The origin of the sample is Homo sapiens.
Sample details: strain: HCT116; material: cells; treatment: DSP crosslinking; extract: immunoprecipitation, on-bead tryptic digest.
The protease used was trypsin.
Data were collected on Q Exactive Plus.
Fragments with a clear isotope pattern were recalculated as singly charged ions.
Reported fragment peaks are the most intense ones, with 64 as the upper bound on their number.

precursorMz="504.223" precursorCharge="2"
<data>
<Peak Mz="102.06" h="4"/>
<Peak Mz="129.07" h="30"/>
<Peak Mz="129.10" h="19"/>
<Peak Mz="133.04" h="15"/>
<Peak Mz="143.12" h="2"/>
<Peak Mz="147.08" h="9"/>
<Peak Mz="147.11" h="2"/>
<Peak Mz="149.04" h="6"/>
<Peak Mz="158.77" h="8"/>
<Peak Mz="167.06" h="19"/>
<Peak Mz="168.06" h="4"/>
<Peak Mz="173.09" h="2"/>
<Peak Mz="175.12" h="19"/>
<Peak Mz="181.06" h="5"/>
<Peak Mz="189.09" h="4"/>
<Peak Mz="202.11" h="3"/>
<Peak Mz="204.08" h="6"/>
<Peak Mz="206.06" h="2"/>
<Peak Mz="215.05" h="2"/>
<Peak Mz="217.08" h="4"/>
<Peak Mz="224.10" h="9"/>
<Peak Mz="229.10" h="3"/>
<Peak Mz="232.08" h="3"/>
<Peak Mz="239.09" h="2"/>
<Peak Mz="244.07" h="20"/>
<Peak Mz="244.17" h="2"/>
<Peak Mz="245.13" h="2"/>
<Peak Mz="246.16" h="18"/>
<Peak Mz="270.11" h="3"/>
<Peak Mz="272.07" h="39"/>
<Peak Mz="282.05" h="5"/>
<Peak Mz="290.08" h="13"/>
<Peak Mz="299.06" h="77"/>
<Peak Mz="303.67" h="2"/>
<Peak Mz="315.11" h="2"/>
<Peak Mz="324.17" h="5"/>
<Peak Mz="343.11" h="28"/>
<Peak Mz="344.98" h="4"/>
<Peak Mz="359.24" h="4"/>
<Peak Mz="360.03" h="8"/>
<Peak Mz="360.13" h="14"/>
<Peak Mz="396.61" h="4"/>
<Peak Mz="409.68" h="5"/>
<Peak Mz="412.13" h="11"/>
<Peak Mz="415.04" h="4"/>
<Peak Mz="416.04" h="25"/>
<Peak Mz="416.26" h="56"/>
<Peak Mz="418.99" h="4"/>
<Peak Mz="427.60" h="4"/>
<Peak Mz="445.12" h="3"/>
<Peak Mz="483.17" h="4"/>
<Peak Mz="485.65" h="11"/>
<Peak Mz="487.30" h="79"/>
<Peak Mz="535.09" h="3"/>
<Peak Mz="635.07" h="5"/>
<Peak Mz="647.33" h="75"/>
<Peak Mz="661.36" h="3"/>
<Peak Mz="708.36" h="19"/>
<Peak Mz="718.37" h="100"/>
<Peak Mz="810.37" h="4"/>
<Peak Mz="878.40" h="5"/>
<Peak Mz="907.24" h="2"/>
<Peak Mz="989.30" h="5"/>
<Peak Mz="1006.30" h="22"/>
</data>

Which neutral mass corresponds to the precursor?
In daltons, 1006.431, from (m/z − 1.00728) × 2.

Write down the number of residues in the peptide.
9 residues long.

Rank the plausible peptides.
EC(cam)AC(cam)AGLAR
Certainty: 0.99
Alternatives: none

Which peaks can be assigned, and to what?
{"y1": 175.12, "y2": 246.16, "y3": 359.24, "y4": 416.26, "y5": 487.30, "y6": 647.33, "y6^2+": 324.17, "y7": 718.37, "y8": 878.40, "b2": 290.08, "b2-H2O": 272.07, "b3-H2O": 343.11, "a1": 102.06, "internal AG": 129.07, "internal C(cam)A-CO": 204.08, "internal C(cam)A": 232.08, "internal AC(cam)AG": 360.13, "imm C(cam)": 133.04}

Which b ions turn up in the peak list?
b2.

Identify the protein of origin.
HEAT repeat-containing protein 3 (HEATR3, Q7Z4Q2), residues 56 to 64.